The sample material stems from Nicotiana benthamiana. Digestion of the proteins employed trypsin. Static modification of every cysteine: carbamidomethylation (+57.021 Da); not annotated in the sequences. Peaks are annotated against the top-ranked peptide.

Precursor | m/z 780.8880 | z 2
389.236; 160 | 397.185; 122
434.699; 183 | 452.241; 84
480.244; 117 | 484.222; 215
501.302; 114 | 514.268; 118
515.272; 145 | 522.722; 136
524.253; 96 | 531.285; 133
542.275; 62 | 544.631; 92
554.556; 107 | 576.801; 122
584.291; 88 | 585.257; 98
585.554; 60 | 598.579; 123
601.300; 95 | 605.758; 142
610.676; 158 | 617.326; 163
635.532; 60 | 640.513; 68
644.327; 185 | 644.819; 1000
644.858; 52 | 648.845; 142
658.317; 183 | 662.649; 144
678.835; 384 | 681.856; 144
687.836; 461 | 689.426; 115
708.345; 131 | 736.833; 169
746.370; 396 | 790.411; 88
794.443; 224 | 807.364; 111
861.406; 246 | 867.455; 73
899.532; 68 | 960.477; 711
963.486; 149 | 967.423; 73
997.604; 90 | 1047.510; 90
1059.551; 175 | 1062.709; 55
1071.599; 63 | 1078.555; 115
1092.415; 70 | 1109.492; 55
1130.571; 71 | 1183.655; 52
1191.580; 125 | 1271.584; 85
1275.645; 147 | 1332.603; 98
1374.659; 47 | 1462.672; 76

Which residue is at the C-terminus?
K (lysine).

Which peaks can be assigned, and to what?
389.236 y3 +LEK, 617.326 y5 +PM, 746.370 y6 +E, 861.406 y7 +D, 960.477 y8 +V, 1059.551 y9 +V, 644.327 y11++ +PM, 1374.659 y12 +S, 687.836 y12++, 601.300 b6, 678.835 y12-H2O++, 484.222 b5-H2O

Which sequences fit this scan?
1. VSSPMVVDEPMLEK [near certain]

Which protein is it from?
Lon protease homolog 2, peroxisomal (LOC104217140, A0A1U7VC41, Nicotiana sylvestris), residues 664 to 677.

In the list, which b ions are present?
b6.

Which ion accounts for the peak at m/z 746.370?
You are looking at y6 at m/z 746.370, which corresponds to the last 6 residues (EPMLEK), charge 1+.

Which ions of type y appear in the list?
y3, y5, y6, y7, y8, y9, y11 and y12.